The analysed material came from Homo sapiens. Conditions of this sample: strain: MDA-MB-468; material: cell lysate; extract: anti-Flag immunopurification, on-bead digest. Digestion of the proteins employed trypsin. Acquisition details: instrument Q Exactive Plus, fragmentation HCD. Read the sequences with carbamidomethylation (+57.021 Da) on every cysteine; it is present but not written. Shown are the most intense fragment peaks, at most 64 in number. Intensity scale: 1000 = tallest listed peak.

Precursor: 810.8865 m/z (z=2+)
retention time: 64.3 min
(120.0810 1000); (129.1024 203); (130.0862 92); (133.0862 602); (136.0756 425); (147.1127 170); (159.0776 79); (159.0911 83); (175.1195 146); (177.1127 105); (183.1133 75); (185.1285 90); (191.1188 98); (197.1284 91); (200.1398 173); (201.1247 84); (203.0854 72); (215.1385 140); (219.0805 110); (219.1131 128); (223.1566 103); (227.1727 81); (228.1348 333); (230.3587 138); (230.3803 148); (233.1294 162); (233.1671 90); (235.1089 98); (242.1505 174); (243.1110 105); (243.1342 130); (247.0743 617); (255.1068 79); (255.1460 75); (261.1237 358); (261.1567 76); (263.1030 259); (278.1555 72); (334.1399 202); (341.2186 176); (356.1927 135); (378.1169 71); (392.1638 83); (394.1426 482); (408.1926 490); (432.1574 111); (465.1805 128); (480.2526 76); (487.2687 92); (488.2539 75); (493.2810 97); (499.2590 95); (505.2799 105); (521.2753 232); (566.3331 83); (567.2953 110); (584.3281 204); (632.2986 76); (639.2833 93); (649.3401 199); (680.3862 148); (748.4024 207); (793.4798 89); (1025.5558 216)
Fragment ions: 147.11 y1 +K | 278.16 y2 +M | 505.28 y4 +QV | 1025.56 y8 | 247.07 b2 +MD | 394.14 b3 +F | 465.18 b4 +A | 129.10 y1-H2O | 130.09 y1-NH3 | 261.12 y2-NH3 | 487.27 y4-H2O | 488.25 y4-NH3 | 748.40 y6-NH3 | 219.08 a2 | 334.14 internal-DFA | 341.22 internal-IQV | 392.16 internal-MPY | 408.19 internal-PYF | 521.28 internal-PYFI | 120.08 imm F | 136.08 imm Y
Best hit: MDFAMPYFIQVMK
Assignment confidence: 0.99
PTMs: none; Monoisotopic mass: 1619.7550 Da; Explained intensity: 50%; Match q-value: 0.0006; Organism: Homo sapiens; Peptide ends: one end was not made by the enzyme